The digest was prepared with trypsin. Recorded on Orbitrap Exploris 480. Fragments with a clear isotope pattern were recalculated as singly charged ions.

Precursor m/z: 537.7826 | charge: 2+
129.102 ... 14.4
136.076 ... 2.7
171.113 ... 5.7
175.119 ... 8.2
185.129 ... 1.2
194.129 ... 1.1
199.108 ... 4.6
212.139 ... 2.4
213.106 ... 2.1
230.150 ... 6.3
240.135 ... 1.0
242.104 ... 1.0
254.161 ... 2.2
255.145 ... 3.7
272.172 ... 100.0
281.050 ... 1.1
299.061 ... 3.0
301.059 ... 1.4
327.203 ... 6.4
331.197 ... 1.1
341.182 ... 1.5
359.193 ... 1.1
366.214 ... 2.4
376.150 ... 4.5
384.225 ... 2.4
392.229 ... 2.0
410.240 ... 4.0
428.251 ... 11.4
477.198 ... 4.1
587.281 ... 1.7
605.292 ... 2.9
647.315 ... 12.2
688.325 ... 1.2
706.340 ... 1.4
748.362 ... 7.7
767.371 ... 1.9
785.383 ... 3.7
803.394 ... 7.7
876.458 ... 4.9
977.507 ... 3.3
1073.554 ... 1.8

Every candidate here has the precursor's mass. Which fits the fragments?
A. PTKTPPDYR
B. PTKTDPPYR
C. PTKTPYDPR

(C)
Matched ions (b and y): 8 for A, 8 for B and 10 for C.

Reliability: 99%
Fragment annotation: 136.076 is imm Y, 171.113 is a2, 175.119 is y1, 199.108 is b2, 212.139 is internal TK-H2O, 230.150 is internal TK, 254.161 is y2-H2O, 255.145 is y2-NH3, 272.172 is y2, 327.203 is b3, 331.197 is internal TKT, 376.150 is internal PYD, 410.240 is b4-H2O, 428.251 is b4, 477.198 is internal TPYD, 647.315 is y5, 748.362 is y6, 785.383 is b7-H2O, 803.394 is b7, 876.458 is y7, 977.507 is y8